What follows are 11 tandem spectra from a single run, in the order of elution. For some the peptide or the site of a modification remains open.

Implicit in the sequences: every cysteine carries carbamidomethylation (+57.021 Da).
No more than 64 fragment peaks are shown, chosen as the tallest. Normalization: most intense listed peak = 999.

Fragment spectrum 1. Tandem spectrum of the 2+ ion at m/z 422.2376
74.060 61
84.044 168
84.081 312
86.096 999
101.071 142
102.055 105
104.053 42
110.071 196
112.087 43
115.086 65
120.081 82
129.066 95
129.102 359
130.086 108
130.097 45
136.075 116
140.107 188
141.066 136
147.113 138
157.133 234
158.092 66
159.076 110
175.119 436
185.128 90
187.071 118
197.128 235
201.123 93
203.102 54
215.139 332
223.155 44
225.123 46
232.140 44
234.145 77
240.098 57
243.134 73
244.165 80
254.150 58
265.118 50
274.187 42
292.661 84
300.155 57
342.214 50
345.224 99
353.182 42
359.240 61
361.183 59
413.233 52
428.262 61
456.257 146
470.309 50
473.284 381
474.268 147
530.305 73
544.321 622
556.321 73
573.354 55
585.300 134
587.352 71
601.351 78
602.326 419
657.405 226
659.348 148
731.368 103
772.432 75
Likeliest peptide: DAIAQAVR
Confidence: fairly confident
Molecular formula: C35H62N12O12
Precursor mass error: -0.4 ppm
Intensity explained: 41%
Identified fragments: y1 +R = 175.119, y2 +V = 274.187, y3 +A = 345.224, y4 +Q = 473.284, y5 +A = 544.321, y6 +I = 657.405, b2 +DA = 187.071, b3 +I = 300.155, y1-NH3 = 158.092, y4-NH3 = 456.257, b4-H2O = 353.182, a2 = 159.076, precursor-H2O++ = 413.233, Imm-Q-NH3 = 84.044, Imm-L/I = 86.096, Imm-Q = 101.071, Imm-R-NH3 = 112.087

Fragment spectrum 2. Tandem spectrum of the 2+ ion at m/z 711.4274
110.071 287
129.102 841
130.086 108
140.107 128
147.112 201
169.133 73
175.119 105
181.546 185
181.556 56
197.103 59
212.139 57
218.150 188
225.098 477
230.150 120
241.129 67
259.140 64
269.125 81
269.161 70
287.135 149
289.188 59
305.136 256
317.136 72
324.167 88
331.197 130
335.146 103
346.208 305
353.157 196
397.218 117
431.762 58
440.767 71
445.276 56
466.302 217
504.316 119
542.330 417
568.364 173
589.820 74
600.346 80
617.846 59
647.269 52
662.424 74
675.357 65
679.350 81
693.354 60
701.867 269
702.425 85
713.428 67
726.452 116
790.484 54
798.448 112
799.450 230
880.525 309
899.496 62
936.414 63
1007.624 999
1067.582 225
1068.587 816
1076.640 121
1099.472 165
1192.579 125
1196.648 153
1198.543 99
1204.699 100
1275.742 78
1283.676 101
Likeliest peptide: AGGTKPK(+56.03)K(+56.03)PVGAAK
Confidence: fairly confident
Molecular formula: C64H112N18O18
Precursor mass error: +0.0 ppm
Intensity explained: 48%
Source protein: Histone H1.2 (H1-2, P16403)
Identified fragments: y1 +K = 147.112, y2 +A = 218.150, y3 +A = 289.188, y4 +G = 346.208, y5 +V = 445.276, y6 +P = 542.330, y7 +K(+56.03) = 726.452, y9 +PK(+56.03) = 1007.624, y9++ = 504.316, y10++ +K = 568.364, b4 = 287.135, b8 = 880.525, b8++ = 440.767, b10 +PV = 1076.640, b12 +GA = 1204.699, b13 +A = 1275.742, y1-H2O = 129.102, y1-NH3 = 130.086, b4-H2O = 269.125, b5-H2O = 397.218, b8-H2O++ = 431.762, a4 = 259.140, precursor-H2O++ = 702.425, internal-PK(+56.03)K(+56.03) = 466.302, internal-PK(+56.03)K(+56.03)PV = 662.424

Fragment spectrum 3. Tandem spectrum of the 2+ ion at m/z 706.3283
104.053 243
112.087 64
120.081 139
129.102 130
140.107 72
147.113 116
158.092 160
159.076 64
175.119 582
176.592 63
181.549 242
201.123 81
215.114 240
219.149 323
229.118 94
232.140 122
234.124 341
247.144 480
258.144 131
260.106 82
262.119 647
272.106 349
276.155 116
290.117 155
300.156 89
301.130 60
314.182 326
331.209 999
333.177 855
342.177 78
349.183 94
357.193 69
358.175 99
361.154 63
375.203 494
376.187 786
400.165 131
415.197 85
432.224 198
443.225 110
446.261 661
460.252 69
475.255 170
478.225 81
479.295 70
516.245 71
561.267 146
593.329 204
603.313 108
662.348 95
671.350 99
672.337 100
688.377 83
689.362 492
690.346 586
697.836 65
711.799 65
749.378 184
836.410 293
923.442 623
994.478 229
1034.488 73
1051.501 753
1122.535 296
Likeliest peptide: ASMAGASSSK(+56.03)ESSR
Confidence: fairly confident
Molecular formula: C54H94N18O24S
Precursor mass error: +0.8 ppm
Intensity explained: 34%
Source protein: Treacle protein (TCOF1, Q13428)
Identified fragments: y1 +R = 175.119, y3 +SS = 349.183, y4 +E = 478.225, y5 +K(+56.03) = 662.348, y6 +S = 749.378, y7 +S = 836.410, y8 +S = 923.442, y9 +A = 994.478, y10 +G = 1051.501, y11 +A = 1122.535, b2 +AS = 159.076, b3 +M = 290.117, b4 +A = 361.154, y1-NH3 = 158.092, b3-H2O = 272.106, b5-H2O = 400.165, a3 = 262.119, internal-MAG = 260.106, Imm-M = 104.053, Imm-R-NH3 = 112.087

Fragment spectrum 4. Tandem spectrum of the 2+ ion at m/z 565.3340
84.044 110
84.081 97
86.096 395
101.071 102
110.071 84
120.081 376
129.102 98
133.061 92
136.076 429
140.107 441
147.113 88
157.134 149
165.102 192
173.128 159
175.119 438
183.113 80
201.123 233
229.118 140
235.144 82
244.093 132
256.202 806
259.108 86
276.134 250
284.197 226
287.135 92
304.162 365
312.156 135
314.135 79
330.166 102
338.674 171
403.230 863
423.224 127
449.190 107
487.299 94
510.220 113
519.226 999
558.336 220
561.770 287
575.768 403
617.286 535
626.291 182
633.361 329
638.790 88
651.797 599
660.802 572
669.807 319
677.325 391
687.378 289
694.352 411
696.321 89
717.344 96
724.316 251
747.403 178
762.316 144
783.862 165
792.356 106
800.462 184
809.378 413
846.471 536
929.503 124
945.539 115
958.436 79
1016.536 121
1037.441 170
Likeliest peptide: K(+56.03)VVNPLFEK
Confidence: leaning
Identified fragments: y1 +K = 147.113, y3 +FE = 423.224, y5 +PL = 633.361, y6 +N = 747.403, y7 +V = 846.471, y8 +V = 945.539, b2 +K(+56.03)V = 284.197, y1-H2O = 129.102, a1 = 157.134, a2 = 256.202, Imm-E-H2O = 84.044, Imm-K-NH3 = 84.081, Imm-L/I = 86.096, Imm-F = 120.081

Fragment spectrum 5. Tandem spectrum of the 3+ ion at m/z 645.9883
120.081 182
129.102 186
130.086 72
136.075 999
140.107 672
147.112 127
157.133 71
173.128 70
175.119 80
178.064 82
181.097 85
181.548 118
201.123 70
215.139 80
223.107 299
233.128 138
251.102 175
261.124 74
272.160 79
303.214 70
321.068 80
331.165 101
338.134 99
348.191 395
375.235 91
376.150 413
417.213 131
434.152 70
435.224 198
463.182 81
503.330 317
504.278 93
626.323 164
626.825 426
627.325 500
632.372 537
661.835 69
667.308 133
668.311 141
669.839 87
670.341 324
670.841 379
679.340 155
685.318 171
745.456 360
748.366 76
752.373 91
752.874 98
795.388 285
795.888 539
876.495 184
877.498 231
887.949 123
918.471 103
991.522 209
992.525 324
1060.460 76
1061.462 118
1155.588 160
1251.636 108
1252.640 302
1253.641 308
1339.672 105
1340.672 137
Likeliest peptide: YK(+56.03)SYSPYDMLESIRK
Confidence: leaning
Identified fragments: y1 +K = 147.112, y2 +R = 303.214, y4 +SI = 503.330, y5 +E = 632.372, y6 +L = 745.456, y7 +M = 876.495, y8 +D = 991.522, y10 +PY = 1251.636, y10++ = 626.323, y11++ +S = 669.839, b2 +YK(+56.03) = 348.191, b3 +S = 435.224, b5 +YS = 685.318, b8 +PYD = 1060.460, y1-H2O = 129.102, y1-NH3 = 130.086, b2-NH3 = 331.165, b3-H2O = 417.213, b5-H2O = 667.308, internal-SYS = 338.134, internal-PYD = 376.150, internal-SPYD = 463.182, Imm-Y = 136.075

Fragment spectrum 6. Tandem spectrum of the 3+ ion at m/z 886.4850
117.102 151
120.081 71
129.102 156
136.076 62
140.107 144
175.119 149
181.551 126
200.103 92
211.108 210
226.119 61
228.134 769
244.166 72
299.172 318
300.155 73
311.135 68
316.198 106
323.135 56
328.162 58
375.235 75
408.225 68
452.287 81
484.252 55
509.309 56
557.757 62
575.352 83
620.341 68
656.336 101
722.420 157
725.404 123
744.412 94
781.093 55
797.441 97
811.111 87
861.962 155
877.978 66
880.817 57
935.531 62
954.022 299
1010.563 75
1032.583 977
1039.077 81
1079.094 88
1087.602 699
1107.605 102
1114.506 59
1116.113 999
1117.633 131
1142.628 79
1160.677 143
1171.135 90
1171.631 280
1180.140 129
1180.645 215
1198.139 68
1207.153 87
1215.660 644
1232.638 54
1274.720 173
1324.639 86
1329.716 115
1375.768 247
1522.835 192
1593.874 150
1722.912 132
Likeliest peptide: VQAQGPGLK(+56.03)EAFTNKPNVFTVVTR
Confidence: fairly confident
Molecular formula: C120H193N33O35
Precursor mass error: -0.2 ppm
Intensity explained: 77%
Source protein: Filamin-B (FLNB, O75369)
Identified fragments: y1 +R = 175.119, y3 +VT = 375.235, y5 +TV = 575.352, y6 +F = 722.420, y9 +PNV = 1032.583, y10 +K = 1160.677, y11 +N = 1274.720, y12 +T = 1375.768, y13 +F = 1522.835, y14 +A = 1593.874, y14++ = 797.441, y16++ +K(+56.03)E = 954.022, y17++ +L = 1010.563, y18++ +G = 1039.077, y19++ +P = 1087.602, y20++ +G = 1116.113, y21++ +Q = 1180.140, y22++ +A = 1215.660, b2 +VQ = 228.134, b3 +A = 299.172, b5 +QG = 484.252, b9 = 935.531, b16 = 1722.912, b16++ = 861.962, y19-NH3++ = 1079.094, y20-NH3++ = 1107.605, y21-H2O++ = 1171.135, y21-NH3++ = 1171.631, y22-NH3++ = 1207.153, b2-NH3 = 211.108, precursor-NH3+++ = 880.817, internal-QA = 200.103, internal-QAQ = 328.162, internal-PGLK(+56.03) = 452.287, Imm-F = 120.081, y21++ isotope = 1180.645

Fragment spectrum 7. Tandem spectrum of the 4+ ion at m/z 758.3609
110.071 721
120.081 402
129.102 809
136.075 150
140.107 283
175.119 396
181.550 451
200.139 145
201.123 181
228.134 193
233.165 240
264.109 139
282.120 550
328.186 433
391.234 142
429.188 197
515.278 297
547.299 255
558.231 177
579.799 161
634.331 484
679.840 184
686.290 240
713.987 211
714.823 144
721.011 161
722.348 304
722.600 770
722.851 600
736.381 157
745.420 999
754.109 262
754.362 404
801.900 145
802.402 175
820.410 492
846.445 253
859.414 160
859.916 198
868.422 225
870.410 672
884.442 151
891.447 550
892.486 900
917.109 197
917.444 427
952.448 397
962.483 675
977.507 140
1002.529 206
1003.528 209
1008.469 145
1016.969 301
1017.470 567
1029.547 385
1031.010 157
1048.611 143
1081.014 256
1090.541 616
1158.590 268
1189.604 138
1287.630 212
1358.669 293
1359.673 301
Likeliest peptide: SGHFEQAIKEGEDMIAEEHFGSEK(+56.03)IR
Confidence: leaning
Identified fragments: y1 +R = 175.119, y6 = 745.420, y7 +F = 892.486, y8 +H = 1029.547, y8++ = 515.278, y9 +E = 1158.590, y9++ = 579.799, y10 +E = 1287.630, y11 +A = 1358.669, y11++ = 679.840, y12++ +I = 736.381, y13++ +M = 801.900, y14++ +D = 859.414, y16++ +GE = 952.448, y17++ +E = 1016.969, y18++ +K = 1081.014, y18+++ = 721.011, y23+++ = 917.109, y24++++ +H = 722.348, b3 +SGH = 282.120, b4 +F = 429.188, b5 +E = 558.231, b6 +Q = 686.290, b8 +AI = 870.410, b13++ = 714.823, b3-H2O = 264.109, precursor-NH3++++ = 754.109, Imm-H = 110.071, Imm-F = 120.081, y24++++ isotope = 722.600, y24++++ 2nd isotope = 722.851, precursor-NH3++++ isotope = 754.362, y13++ isotope = 802.402, y14++ isotope = 859.916, y23+++ isotope = 917.444, y17++ isotope = 1017.470, y11 isotope = 1359.673

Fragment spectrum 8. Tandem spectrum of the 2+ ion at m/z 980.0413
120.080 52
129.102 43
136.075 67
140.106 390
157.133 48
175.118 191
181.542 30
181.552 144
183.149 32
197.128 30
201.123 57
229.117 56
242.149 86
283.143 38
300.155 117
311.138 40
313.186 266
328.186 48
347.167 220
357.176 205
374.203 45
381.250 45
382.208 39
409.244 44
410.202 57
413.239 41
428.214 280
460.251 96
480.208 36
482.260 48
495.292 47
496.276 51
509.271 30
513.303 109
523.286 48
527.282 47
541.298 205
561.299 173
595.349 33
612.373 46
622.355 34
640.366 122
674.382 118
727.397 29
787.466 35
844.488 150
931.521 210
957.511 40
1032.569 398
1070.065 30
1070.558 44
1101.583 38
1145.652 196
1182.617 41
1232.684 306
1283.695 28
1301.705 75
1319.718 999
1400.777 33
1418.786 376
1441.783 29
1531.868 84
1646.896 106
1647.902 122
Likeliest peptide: AGK(+56.03)DLVSSLTSGLLTIGDR
Confidence: fairly confident
Molecular formula: C84H147N23O30
Precursor mass error: -0.2 ppm
Intensity explained: 78%
Source protein: ATP-citrate synthase (ACLY, P53396)
Identified fragments: y1 +R = 175.118, y3 +GD = 347.167, y4 +I = 460.251, y5 +T = 561.299, y6 +L = 674.382, y7 +L = 787.466, y8 +G = 844.488, y9 +S = 931.521, y10 +T = 1032.569, y11 +L = 1145.652, y12 +S = 1232.684, y13 +S = 1319.718, y14 +V = 1418.786, y15 +L = 1531.868, y16 +D = 1646.896, b3 +AGK(+56.03) = 313.186, b4 +D = 428.214, b5 +L = 541.298, b6 +V = 640.366, b7 +S = 727.397, y13-H2O = 1301.705, y14-H2O = 1400.777, b4-H2O = 410.202, b5-H2O = 523.286, b6-H2O = 622.355, a5 = 513.303, a6 = 612.373, internal-SL = 201.123, internal-DL = 229.117, internal-GK(+56.03) = 242.149, internal-K(+56.03)D = 300.155, internal-DLV = 328.186, internal-GK(+56.03)D = 357.176, internal-K(+56.03)DL = 413.239, y16 isotope = 1647.902

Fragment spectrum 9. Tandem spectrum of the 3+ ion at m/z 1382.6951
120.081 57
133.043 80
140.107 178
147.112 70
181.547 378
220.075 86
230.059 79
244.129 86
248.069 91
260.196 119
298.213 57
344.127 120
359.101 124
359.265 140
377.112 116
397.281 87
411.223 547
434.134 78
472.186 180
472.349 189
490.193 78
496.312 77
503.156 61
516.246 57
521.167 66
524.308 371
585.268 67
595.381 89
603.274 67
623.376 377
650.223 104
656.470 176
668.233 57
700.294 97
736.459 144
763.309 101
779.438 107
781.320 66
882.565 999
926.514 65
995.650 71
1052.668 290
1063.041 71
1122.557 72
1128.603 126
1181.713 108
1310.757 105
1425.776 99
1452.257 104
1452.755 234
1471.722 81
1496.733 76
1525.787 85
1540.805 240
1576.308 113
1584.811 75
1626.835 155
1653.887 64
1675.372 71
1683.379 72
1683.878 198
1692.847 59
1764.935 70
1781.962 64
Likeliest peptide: CSEGSFLLTTFPRPVTVEPMDQLDDEEGLPEK(+56.03)LVIK
Confidence: fairly confident
Molecular formula: C184H293N43O61S2
Precursor mass error: +1.1 ppm
Intensity explained: 81%
Source protein: Non-POU domain-containing octamer-binding protein (NONO, Q15233)
Identified fragments: y1 +K = 147.112, y2 +I = 260.196, y3 +V = 359.265, y4 +L = 472.349, y5 +K(+56.03) = 656.470, y7 +PE = 882.565, y8 +L = 995.650, y9 +G = 1052.668, y10 +E = 1181.713, y11 +E = 1310.757, y12 +D = 1425.776, y13 +D = 1540.805, y14 +L = 1653.887, y15 +Q = 1781.962, y18++ +PMD = 1063.041, y25++ = 1452.257, y26++ +F = 1525.787, y27++ +T = 1576.308, y28++ +T = 1626.835, y29++ +L = 1683.379, b2 +CS = 248.069, b3 +E = 377.112, b4 +G = 434.134, b5 +S = 521.167, b6 +F = 668.233, b7 +L = 781.320, b15 = 1692.847, y15-NH3 = 1764.935, b2-H2O = 230.059, b3-H2O = 359.101, b5-H2O = 503.156, b6-H2O = 650.223, b7-H2O = 763.309, a1 = 133.043, a2 = 220.075, internal-K(+56.03)L = 298.213, internal-PMD = 344.127, internal-K(+56.03)LV = 397.281, internal-PEK(+56.03) = 411.223, internal-PMDQ = 472.186, internal-LPEK(+56.03) = 524.308, internal-PMDQL = 585.268, internal-PEK(+56.03)LV = 623.376, internal-PMDQLD = 700.294, internal-PEK(+56.03)LVI = 736.459, Imm-F = 120.081, y25++ isotope = 1452.755, y29++ isotope = 1683.878

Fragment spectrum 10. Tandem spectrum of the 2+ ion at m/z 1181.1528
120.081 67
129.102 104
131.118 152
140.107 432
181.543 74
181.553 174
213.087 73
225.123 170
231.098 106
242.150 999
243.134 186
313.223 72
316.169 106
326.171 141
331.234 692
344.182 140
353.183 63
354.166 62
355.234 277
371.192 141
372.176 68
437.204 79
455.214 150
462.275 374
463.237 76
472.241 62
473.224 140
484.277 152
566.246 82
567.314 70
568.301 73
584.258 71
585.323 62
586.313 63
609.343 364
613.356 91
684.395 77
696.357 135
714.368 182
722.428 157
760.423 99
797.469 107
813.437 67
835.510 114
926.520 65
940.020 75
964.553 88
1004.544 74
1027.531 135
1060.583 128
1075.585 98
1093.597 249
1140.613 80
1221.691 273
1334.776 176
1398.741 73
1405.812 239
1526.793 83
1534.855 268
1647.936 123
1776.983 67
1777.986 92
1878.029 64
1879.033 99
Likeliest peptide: LQLETEIEALKEELLFMK(+56.03)K
Confidence: fairly confident
Molecular formula: C108H181N23O33S
Precursor mass error: -0.1 ppm
Intensity explained: 79%
Source protein: Keratin, type I cytoskeletal 18 (KRT18, P05783)
Identified fragments: y2 +K(+56.03)K = 331.234, y3 +M = 462.275, y4 +F = 609.343, y5 +L = 722.428, y6 +L = 835.510, y7 +E = 964.553, y8 +E = 1093.597, y9 +K = 1221.691, y10 +L = 1334.776, y11 +A = 1405.812, y12 +E = 1534.855, y13 +I = 1647.936, y14 +E = 1776.983, y15 +T = 1878.029, y17++ +LE = 1060.583, b2 +LQ = 242.150, b3 +L = 355.234, b4 +E = 484.277, b5 +T = 585.323, b6 +E = 714.368, b9 +IEA = 1027.531, b10 +L = 1140.613, b13 +KEE = 1526.793, y1-H2O = 129.102, y2-H2O = 313.223, y8-H2O = 1075.585, b2-NH3 = 225.123, b5-H2O = 567.314, b5-NH3 = 568.301, b6-H2O = 696.357, internal-ET-H2O = 213.087, internal-ET = 231.098, internal-LE = 243.134, internal-MK(+56.03) = 316.169, internal-LET-H2O = 326.171, internal-LET = 344.182, internal-QLE-H2O = 353.183, internal-EIE-H2O = 354.166, internal-QLE = 371.192, internal-EIE = 372.176, internal-FMK(+56.03) = 463.237, internal-QLET = 472.241, internal-LETE = 473.224, Imm-F = 120.081, y14 isotope = 1777.986, y15 isotope = 1879.033

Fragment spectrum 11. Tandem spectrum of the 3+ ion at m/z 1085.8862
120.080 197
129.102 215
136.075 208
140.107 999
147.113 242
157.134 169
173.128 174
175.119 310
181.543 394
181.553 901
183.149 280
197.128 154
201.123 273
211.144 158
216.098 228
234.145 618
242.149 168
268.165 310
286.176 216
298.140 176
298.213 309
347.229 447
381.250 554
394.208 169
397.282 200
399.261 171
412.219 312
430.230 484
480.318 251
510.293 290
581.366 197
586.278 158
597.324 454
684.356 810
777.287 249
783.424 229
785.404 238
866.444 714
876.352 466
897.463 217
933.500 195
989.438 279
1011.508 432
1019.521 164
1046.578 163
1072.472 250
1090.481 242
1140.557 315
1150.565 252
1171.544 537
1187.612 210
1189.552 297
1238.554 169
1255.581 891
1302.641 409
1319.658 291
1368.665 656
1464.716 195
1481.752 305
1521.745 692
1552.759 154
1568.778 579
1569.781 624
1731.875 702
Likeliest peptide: SQGCSEQVLTVLK(+56.03)TVSLLDENNVSSYLSK via the M+1 peak
Confidence: fairly confident
Molecular formula: C139H232N36O51S
Intensity explained: 60%
Source protein: DNA-dependent protein kinase catalytic subunit (PRKDC, P78527)
Identified fragments: y1 +K = 147.113, y2 +S = 234.145, y3 +L = 347.229, y4 +Y = 510.293, y5 +S = 597.324, y6 +S = 684.356, y7 +V = 783.424, y8 +N = 897.463, y9 +N = 1011.508, y10 +E = 1140.557, y11 +D = 1255.581, y12 +L = 1368.665, y13 +L = 1481.752, y14 +S = 1568.778, b2 +SQ = 216.098, b7 = 777.287, b8 +V = 876.352, b9 +L = 989.438, b10 +T = 1090.481, b11 +V = 1189.552, b12 +L = 1302.641, y1-H2O = 129.102, y11-NH3 = 1238.554, y13-NH3 = 1464.716, b10-H2O = 1072.472, b11-H2O = 1171.544, b14-H2O = 1569.781, b14-H2O++ = 785.404, internal-TV-CO = 173.128, internal-TV = 201.123, internal-K(+56.03)T-H2O = 268.165, internal-K(+56.03)T = 286.176, internal-LK(+56.03) = 298.213, internal-LK(+56.03)T-H2O = 381.250, internal-VLK(+56.03) = 397.282, internal-LK(+56.03)T = 399.261, Imm-Y = 136.075

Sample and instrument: Organisms in this study: Escherichia coli and Homo sapiens. The sample: strain: A549; material: cells; treatment: 4% formaldehyde fixation; dose: 1 mM labeling reagent; time: 30 min labeling; medium: Ham's F-12K with 10% FBS. Protein cleavage by trypsin. Fragmentation: HCD; instrument: Orbitrap Eclipse.